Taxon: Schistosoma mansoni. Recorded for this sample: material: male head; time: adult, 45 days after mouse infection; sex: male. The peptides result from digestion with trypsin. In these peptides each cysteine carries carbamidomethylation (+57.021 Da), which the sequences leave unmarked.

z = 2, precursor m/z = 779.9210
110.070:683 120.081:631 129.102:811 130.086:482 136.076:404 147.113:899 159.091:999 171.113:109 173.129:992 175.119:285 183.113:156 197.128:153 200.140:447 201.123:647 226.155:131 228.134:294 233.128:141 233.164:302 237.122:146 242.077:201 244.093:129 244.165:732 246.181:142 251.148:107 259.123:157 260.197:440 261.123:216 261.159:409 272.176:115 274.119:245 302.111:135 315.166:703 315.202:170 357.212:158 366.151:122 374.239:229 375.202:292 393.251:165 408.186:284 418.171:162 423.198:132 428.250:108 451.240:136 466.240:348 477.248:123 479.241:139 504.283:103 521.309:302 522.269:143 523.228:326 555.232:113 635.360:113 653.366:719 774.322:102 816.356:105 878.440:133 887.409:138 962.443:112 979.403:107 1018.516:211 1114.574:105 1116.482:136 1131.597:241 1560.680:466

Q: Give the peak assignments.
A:
173.129 → a2
147.113 → y1
129.102 → y1-H2O
653.366 → y5
315.166 → b3
110.070 → Imm-H
201.123 → b2
120.081 → Imm-F
130.086 → y1-NH3
136.076 → Imm-Y
1131.597 → y9
1018.516 → y8
393.251 → y3
183.113 → b2-H2O
246.181 → y2
366.151 → int. NNH
428.250 → b4
1114.574 → y9-NH3

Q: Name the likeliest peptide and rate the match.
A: SLNILNNHPYFVK
P(correct): 99%

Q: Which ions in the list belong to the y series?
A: y1, y2, y3, y5, y8 and y9.

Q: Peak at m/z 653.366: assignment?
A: Assignment for m/z 653.366: y5, i.e. the last 5 residues (PYFVK), charge 1+.

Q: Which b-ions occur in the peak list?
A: b2, b3 and b4.

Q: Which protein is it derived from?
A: Thioredoxin_16 domain-containing protein (A0A3Q0KFR7), residues 331 to 343.